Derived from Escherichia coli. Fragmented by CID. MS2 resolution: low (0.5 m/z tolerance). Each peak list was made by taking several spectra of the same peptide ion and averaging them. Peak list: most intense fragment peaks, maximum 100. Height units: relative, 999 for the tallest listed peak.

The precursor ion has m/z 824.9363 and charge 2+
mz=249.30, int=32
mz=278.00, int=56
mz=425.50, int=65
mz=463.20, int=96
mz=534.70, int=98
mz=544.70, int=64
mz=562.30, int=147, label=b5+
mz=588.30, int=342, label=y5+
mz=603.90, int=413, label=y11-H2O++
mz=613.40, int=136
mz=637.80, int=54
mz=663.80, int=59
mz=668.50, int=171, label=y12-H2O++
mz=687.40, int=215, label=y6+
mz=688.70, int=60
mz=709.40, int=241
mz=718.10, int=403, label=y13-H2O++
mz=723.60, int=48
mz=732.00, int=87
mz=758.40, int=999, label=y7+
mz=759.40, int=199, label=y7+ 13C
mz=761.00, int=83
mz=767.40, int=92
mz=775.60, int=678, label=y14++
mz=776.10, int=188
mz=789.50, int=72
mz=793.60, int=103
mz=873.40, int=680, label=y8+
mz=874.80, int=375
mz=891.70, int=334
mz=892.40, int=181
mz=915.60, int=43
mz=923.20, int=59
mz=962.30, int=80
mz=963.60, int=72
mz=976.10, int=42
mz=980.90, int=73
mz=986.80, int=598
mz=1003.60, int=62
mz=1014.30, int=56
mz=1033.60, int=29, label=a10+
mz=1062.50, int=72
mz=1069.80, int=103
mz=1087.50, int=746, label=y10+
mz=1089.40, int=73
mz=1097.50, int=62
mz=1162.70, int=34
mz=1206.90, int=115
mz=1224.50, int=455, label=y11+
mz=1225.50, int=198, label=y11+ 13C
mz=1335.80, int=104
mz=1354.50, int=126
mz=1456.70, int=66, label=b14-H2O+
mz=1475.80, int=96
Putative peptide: VPVEHTLDAVNIADR (prob. 99%)
Formula: C71H117N21O24
Backbone bonds with an ion: 7 of 14
Protein match: Protease 3 (ptrA, P05458)
Location: 422-436
Protein's organism: Escherichia coli
Order not shown by the fragments: P2-E4, T6-L7, N11-R15